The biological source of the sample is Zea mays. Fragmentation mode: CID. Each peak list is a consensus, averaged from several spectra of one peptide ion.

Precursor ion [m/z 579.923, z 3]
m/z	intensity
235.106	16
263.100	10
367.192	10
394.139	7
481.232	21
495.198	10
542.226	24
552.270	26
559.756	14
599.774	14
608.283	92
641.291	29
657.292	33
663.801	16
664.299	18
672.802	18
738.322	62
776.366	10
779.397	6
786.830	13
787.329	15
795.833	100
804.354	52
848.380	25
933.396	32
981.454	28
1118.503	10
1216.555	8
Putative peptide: FDMEPHSDNLANYGK
Confidence in the match: confident
Other possibilities: none found
Chemical formula: C75H108N20O26S
Theoretical neutral mass: 1736.7464 Da
Cleavages seen: 10 of 14
Order not shown by the fragments: S7-D8, N9-L10, Y13-K15
Interpreted peaks: 235.106: a2, 263.100: b2, 367.192: y3, 394.139: b3, 481.232: y4, 495.198: MEPH internal, 552.270: y5, 559.756: y10²⁺, 599.774: y11-NH3²⁺, 608.283: y11²⁺, 663.801: y12-H2O²⁺, 664.299: PHSDNL internal, 672.802: y12²⁺, 738.322: y13²⁺, 779.397: y7, 786.830: y14-H2O²⁺, 787.329: y14-H2O²⁺ M+1, 795.833: y14²⁺, 981.454: y9, 1118.503: y10